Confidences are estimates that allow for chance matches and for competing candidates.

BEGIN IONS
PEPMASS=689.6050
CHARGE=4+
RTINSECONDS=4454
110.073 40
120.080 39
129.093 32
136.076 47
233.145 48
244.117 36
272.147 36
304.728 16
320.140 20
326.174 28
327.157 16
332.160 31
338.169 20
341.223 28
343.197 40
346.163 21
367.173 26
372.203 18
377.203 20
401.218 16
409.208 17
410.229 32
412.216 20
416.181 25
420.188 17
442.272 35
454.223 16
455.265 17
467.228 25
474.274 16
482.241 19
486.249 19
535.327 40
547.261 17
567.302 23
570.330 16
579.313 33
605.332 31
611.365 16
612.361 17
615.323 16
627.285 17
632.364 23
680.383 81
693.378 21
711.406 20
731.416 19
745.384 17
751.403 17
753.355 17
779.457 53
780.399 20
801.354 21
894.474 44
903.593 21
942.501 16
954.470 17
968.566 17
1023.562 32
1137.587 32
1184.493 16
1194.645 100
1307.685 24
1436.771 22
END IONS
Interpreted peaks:
442.272: y4
680.383: y6 +TH
779.457: y7 +V
894.474: y8 +D
1137.587: y10 +DK
1194.645: y11 +G
1307.685: y12 +I
332.160: b3 +M[Oxidation]LA
326.174: y3-NH3
1436.771: y13-H2O
343.197: internal KDV
110.073: immonium H
120.080: immonium F
Suggested sequence: M[Oxidation]LAGLENVTDGAIFIGDKDVTHVAPR (90%)
Modified residues: oxidation on M1
Elemental formula: C120H195N33O39S
Theoretical neutral mass: 2754.4011 Da
Explained intensity: 33%
Backbone bonds with an ion: 8 of 25
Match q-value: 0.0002
Protein match: Trehalose import ATP-binding protein SugC (Cgl2463, Q8NMV1)
Species: Corynebacterium glutamicum

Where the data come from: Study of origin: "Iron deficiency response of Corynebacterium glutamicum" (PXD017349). organism=Corynebacterium glutamicum ATCC 13032. The study examines how the soil bacterium Corynebacterium glutamicum adjusts its proteome to iron limitation during growth in glucose minimal medium. Wild-type cells were grown with regular (36 µM) or low (1 µM) iron in biological triplicates, with technical replicates, and harvested in late exponential phase. They were analysed by shotgun nanoLC-MS/MS and SWATH-MS quantification. Sample details: strain: ATCC 13032; genotype: wild type; material: cells; medium: glucose minimal medium; time: late exponential phase; treatment: regular iron; dose: 36 µM iron. Protein digestion was performed with trypsin. The experiment used TripleTOF 6600 as its mass spectrometer.